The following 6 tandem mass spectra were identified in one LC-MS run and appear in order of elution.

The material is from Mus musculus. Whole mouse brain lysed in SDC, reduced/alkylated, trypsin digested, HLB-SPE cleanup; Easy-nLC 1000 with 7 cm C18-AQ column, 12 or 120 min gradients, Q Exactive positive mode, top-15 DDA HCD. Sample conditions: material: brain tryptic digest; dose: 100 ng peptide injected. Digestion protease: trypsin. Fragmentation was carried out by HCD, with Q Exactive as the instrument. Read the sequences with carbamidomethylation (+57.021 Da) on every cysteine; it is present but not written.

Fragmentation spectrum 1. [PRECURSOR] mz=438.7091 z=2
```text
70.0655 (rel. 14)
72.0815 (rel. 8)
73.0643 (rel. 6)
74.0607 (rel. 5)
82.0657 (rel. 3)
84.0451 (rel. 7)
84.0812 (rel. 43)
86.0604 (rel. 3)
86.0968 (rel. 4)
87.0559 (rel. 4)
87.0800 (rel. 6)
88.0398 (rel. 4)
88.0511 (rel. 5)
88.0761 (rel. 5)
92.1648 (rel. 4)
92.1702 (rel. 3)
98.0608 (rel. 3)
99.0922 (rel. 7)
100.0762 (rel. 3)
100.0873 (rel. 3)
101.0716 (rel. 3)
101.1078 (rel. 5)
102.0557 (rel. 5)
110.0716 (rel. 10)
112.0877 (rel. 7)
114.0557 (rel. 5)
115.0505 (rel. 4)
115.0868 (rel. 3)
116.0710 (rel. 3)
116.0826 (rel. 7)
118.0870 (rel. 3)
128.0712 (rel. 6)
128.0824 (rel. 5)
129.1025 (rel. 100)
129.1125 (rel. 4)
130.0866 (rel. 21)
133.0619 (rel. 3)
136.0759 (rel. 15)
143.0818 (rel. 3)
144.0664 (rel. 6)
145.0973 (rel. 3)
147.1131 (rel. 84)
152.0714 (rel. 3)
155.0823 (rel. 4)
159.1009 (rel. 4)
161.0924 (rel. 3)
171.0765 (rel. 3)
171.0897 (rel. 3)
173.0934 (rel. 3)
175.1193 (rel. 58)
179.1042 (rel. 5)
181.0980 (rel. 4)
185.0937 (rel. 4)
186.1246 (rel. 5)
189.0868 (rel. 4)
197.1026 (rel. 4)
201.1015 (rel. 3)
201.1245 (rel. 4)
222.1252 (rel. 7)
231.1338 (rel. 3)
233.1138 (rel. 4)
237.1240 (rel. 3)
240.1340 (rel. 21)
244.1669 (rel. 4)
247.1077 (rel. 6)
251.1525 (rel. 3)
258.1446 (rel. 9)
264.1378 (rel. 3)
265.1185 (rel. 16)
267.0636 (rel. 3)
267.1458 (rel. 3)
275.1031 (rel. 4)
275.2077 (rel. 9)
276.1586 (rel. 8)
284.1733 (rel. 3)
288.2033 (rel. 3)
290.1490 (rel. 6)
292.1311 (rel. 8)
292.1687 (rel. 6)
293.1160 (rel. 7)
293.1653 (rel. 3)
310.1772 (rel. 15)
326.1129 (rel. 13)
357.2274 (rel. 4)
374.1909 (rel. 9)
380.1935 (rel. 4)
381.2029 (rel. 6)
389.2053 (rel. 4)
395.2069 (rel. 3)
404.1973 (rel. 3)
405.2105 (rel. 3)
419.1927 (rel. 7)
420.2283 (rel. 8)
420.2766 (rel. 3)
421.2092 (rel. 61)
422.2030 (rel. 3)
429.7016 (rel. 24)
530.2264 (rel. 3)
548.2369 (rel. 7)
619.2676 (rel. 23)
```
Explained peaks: immonium E-H2O (84.05); immonium K-NH3 (84.08); immonium D (88.04); immonium K (101.11); a1 (102.06); immonium R-NH3 (112.09); y1 (175.12); b2-H2O (240.13); b2 (258.14); y2 (290.15); y6^2 (374.19); y3 (419.19); parent-H2O^2 (429.70); y4-H2O (530.23); y4 (548.24); y5 (619.27)
Assignment: EKAEEDR
Estimated probability: 0.99
Molecular formula: C34H57N11O16; Matched intensity: 26%; Precursor neutral mass: 875.404 Da; Order not shown by the fragments: none

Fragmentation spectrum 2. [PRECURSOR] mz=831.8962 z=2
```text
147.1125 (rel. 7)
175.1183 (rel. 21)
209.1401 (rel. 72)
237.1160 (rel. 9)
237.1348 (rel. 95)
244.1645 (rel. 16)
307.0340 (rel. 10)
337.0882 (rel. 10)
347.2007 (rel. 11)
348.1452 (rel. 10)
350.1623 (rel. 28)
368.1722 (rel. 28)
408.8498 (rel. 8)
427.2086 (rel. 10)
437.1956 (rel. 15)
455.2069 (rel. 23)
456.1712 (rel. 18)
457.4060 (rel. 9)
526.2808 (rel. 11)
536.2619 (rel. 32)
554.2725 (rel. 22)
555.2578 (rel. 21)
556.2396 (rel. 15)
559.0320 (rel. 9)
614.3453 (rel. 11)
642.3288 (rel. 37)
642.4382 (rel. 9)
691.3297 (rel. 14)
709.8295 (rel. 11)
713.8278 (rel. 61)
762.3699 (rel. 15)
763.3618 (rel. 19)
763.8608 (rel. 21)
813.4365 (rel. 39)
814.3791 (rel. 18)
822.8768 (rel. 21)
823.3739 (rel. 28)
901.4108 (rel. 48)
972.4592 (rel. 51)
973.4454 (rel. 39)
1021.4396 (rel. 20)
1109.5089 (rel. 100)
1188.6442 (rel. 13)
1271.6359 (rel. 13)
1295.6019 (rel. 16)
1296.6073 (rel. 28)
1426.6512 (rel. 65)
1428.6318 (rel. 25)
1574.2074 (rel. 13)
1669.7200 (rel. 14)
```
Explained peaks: y1 (175.12); a2 (209.14); b2 (237.13); y3 (347.20); b3-H2O (350.16); b3 (368.17); a4 (427.21); b4-H2O (437.20); b4 (455.21); a5 (526.28); b5-H2O (536.26); b5 (554.27); y11^2 (555.26); y6 (642.33); b6 (691.33); y14^2 (713.83); b7 (762.37); y15^2 (763.36); y15^2 isotope (763.86); y8 (814.38); parent-H2O^2 (822.88); parent-NH3^2 (823.37); y9 (901.41); y10 (972.46); b10 (1021.44); y11 (1109.51); y13 (1295.60); y14 (1426.65)
Assignment: HVMSVHASGDASHTAR
Estimated probability: 0.99
Molecular formula: C67H107N25O23S; Matched intensity: 73%; Precursor neutral mass: 1661.778 Da; Order not shown by the fragments: G9-D10, A11-H13, T14-A15

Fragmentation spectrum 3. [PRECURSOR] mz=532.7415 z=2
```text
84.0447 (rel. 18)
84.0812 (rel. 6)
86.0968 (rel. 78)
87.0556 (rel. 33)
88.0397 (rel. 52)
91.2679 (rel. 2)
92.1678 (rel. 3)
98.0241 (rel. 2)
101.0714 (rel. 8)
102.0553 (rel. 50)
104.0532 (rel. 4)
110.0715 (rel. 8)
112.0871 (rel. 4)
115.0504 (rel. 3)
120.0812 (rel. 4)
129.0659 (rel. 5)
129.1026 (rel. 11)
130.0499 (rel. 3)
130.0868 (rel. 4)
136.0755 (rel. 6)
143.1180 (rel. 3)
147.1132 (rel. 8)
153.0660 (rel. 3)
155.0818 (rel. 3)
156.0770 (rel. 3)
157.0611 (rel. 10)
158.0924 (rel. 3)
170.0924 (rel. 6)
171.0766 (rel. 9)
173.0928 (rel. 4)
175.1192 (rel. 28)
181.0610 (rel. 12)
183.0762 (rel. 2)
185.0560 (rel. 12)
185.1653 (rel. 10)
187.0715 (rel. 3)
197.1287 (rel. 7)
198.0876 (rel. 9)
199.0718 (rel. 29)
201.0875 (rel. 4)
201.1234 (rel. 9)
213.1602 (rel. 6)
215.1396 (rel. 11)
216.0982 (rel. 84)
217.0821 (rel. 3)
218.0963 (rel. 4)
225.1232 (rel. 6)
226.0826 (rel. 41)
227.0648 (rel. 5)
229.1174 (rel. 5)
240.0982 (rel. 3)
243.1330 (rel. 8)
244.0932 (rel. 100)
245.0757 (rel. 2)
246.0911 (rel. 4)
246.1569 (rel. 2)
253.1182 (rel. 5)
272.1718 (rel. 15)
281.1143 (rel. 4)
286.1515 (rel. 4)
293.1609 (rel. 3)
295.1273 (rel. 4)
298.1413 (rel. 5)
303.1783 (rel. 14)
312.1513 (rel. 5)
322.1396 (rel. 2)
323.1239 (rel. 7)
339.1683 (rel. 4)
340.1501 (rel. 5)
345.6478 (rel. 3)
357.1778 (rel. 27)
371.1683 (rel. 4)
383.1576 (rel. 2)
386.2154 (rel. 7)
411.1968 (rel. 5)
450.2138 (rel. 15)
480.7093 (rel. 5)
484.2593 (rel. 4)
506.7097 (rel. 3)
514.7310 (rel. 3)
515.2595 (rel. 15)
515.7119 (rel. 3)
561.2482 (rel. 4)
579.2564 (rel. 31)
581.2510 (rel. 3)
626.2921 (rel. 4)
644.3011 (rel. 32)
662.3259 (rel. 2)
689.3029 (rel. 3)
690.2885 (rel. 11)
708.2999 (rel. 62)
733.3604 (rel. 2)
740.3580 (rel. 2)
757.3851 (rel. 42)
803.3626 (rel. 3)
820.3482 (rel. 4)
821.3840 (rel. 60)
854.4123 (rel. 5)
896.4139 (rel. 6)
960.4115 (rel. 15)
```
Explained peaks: immonium E-H2O (84.04); immonium L/I (86.10); a1 (87.06); immonium Q (101.07); immonium E (102.06); immonium M (104.05); immonium R-NH3 (112.09); y1-NH3 (158.09); y1 (175.12); internal EL-CO (215.14); a2 (216.10); internal EL-H2O (225.12); b2-H2O (226.08); b2-NH3 (227.06); internal EL (243.13); b2 (244.09); y2-NH3 (286.15); y2 (303.18); b3-H2O (339.17); b3-NH3 (340.15); y5-H2O^2 (345.65); b3 (357.18); y3-CH4SO (386.22); y6^2 (411.20); y3 (450.21); y4-CH4SO (515.26); y4-H2O (561.25); y4 (579.26); y5-CH4SO (644.30); y5-H2O (690.29); y5 (708.30); y6-CH4SO (757.39); y6 (821.38)
Assignment: NELEEM[+15.9949]QR
Estimated probability: 0.99
Molecular formula: C41H69N13O18S; Matched intensity: 67%; Precursor neutral mass: 1063.468 Da; Order not shown by the fragments: N1-E2

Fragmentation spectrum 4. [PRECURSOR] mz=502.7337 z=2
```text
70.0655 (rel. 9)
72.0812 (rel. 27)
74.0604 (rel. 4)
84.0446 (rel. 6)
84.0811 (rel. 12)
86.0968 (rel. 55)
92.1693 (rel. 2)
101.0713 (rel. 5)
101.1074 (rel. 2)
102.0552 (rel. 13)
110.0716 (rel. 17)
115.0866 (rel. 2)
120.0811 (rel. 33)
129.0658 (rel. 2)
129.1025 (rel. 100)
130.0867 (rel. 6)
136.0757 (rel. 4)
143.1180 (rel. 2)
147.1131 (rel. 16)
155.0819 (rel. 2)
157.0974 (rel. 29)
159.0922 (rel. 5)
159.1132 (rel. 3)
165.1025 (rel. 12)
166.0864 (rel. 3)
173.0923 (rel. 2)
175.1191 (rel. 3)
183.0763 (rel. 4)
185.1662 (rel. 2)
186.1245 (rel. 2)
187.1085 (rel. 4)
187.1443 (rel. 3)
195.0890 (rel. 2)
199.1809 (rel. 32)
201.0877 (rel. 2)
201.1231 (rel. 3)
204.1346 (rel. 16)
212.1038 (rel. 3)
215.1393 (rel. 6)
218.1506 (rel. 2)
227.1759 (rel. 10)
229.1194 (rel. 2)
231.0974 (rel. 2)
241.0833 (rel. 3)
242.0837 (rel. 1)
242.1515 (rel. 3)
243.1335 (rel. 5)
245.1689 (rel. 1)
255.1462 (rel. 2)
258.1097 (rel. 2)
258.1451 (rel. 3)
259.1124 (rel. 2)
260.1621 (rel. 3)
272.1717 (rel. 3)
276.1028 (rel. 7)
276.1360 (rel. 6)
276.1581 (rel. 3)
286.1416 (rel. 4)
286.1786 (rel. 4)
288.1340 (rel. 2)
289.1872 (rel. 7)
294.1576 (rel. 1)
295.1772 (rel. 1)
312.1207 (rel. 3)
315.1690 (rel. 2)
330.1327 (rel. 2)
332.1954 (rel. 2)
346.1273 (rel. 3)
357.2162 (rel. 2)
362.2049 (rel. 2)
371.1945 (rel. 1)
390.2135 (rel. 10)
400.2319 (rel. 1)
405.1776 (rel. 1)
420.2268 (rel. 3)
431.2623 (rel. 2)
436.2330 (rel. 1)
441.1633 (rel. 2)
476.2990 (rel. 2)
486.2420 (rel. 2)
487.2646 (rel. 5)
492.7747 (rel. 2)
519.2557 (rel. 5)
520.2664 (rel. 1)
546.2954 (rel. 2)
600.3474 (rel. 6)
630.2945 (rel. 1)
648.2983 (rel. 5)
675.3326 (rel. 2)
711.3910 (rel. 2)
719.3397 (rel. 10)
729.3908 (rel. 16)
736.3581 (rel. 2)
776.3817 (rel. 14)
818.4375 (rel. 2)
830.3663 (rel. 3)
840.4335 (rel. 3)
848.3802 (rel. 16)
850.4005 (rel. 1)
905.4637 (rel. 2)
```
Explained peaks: immonium V (72.08); immonium E-H2O (84.04); immonium K-NH3 (84.08); immonium K (101.11); immonium E (102.06); a2 (129.10); y1-NH3 (130.09); y1 (147.11); b2 (157.10); immonium W (159.09); y2-H2O (186.12); y2-NH3 (187.11); y2 (204.13); a3 (258.15); b3 (286.14); internal EAE-H2O (312.12); internal EAE (330.13); y3 (390.21); y4 (519.26); y5-H2O (630.29); y5 (648.30); y6 (719.34); y7-H2O (830.37); y7 (848.38)
Assignment: GVEAEEWGK
Estimated probability: 0.90
Molecular formula: C44H65N11O16; Matched intensity: 45%; Precursor neutral mass: 1003.453 Da; Order not shown by the fragments: G1-V2

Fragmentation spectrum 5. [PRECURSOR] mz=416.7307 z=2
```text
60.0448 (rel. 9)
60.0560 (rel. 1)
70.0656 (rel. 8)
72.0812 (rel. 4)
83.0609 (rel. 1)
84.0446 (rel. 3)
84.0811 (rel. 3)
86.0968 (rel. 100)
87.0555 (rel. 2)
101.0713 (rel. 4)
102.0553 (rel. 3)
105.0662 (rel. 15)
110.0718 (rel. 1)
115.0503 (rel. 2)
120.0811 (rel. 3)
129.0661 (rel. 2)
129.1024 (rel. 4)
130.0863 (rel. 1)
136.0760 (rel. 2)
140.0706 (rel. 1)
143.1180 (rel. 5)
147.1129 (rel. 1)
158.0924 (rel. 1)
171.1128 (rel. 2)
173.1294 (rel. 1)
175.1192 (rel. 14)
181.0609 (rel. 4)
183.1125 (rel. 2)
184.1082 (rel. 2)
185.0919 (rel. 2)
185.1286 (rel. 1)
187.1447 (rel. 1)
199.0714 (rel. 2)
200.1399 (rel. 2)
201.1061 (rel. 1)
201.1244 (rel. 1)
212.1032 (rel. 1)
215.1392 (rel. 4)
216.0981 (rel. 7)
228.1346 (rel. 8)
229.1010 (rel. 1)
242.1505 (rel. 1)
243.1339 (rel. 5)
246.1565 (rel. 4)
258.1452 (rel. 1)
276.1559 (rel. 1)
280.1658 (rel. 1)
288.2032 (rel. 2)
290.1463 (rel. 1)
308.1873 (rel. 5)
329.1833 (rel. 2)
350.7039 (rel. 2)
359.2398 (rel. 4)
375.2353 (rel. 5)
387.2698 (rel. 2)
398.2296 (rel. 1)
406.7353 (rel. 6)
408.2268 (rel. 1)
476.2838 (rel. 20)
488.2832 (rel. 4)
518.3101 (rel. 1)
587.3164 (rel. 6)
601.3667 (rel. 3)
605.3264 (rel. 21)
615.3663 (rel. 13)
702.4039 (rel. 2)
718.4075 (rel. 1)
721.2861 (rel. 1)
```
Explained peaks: immonium S (60.04); immonium E-H2O (84.04); immonium L/I (86.10); a2 (87.06); immonium E (102.06); b2 (115.05); internal GL-CO (143.12); y1-NH3 (158.09); internal GL (171.11); internal SL-CO (173.13); y1 (175.12); internal SL-H2O (183.11); a3 (200.14); internal SL (201.12); internal LE-CO (215.14); b3 (228.13); internal LE (243.13); y2 (288.20); y6-H2O^2 (350.70); y3 (375.24); y4 (476.28); y5-H2O (587.32); y5 (605.33); y6 (718.41)
Assignment: GGLETSLR
Estimated probability: 0.99
Molecular formula: C34H61N11O13; Matched intensity: 63%; Precursor neutral mass: 831.447 Da; Order not shown by the fragments: none

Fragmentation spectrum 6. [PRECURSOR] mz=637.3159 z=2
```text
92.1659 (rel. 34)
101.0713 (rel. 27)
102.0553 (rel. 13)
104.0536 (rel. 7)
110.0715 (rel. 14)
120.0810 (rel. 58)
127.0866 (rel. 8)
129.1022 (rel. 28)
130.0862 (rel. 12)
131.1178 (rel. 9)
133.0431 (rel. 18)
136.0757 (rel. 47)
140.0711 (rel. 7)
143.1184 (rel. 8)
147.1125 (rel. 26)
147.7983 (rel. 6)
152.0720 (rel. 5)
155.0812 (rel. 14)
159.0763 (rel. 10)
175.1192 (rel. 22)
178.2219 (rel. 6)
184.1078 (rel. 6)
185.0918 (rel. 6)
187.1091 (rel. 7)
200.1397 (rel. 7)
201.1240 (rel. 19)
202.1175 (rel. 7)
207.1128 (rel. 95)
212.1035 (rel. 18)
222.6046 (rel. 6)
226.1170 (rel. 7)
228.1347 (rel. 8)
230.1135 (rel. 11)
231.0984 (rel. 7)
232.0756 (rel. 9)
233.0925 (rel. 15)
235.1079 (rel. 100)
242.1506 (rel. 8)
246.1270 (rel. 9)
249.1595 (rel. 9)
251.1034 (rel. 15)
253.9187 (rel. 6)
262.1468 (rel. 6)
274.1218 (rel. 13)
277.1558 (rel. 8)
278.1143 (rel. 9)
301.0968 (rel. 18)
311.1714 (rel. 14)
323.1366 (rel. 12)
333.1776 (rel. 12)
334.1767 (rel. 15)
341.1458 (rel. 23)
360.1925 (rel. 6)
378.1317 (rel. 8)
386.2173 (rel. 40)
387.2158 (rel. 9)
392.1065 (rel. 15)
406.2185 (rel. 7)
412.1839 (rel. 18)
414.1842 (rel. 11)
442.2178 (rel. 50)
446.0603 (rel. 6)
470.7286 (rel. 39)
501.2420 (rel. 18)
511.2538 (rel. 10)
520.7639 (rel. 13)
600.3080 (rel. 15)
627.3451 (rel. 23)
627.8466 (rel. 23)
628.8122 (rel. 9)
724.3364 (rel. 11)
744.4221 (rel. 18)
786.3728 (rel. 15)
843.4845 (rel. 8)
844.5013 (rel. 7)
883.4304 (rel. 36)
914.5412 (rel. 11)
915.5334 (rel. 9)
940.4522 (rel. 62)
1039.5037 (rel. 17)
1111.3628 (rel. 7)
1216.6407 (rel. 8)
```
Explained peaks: immonium E (102.06); immonium F (120.08); internal GP-CO (127.09); internal GP (155.08); y1 (175.12); a2 (207.11); internal GPG (212.10); b2 (235.11); internal VGPG (311.17); b3 (334.18); internal GPGE (341.15); y4 (386.22); y9^2 (442.22); y10^2 (470.73); y5 (501.24); y11-H2O^2 (511.25); y6 (600.31); y8 (786.37); y9 (883.43); y10 (940.45)
Assignment: SFVGPGEVDGPGR
Estimated probability: 0.99
Molecular formula: C55H84N16O19; Matched intensity: 47%; Precursor neutral mass: 1272.617 Da; Order not shown by the fragments: S1-F2, G6-E7, G10-G12